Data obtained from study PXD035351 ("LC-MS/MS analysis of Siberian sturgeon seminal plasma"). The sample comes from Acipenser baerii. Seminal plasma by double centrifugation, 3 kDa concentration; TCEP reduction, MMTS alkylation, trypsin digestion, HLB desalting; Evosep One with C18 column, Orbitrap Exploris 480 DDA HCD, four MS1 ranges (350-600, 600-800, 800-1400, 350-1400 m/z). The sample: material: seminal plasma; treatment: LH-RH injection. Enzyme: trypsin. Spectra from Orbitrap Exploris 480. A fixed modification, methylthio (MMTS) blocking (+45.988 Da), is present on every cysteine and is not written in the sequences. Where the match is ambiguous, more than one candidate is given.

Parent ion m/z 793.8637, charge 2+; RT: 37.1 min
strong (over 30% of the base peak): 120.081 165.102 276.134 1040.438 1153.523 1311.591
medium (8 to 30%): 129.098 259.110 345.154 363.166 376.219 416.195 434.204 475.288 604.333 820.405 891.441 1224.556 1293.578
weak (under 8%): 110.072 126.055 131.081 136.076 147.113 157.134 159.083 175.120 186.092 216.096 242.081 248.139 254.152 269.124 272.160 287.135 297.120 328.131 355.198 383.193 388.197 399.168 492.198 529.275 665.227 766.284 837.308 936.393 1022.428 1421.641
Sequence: FQSAICASEEVTQK - confident, 99%
Modifications: only the fixed ones
Elemental formula: C66H107N17O24S2
Monoisotopic mass: 1585.7116 Da
Bonds covered: 10 of 13
Stretches of unproven order: F1-Q2, S8-E9, T12-Q13
Marked peaks:
- immonium F, 120.081
- y1, 147.113
- int QS, 216.096
- a2, 248.139
- int SAI-H2O, 254.152
- b2-NH3, 259.110
- int QSA-H2O, 269.124
- int SAI, 272.160
- b2, 276.134
- int QSA, 287.135
- b3-H2O, 345.154
- b3, 363.166
- y3, 376.219
- b4-H2O, 416.195
- b4, 434.204
- y4, 475.288
- b5-H2O, 529.275
- y5, 604.333
- y7, 820.405
- y8, 891.441
- y9-H2O, 1022.428
- y9, 1040.438
- y10, 1153.523
- y11, 1224.556
- y12-H2O, 1293.578
- y12, 1311.591
- y13-H2O, 1421.641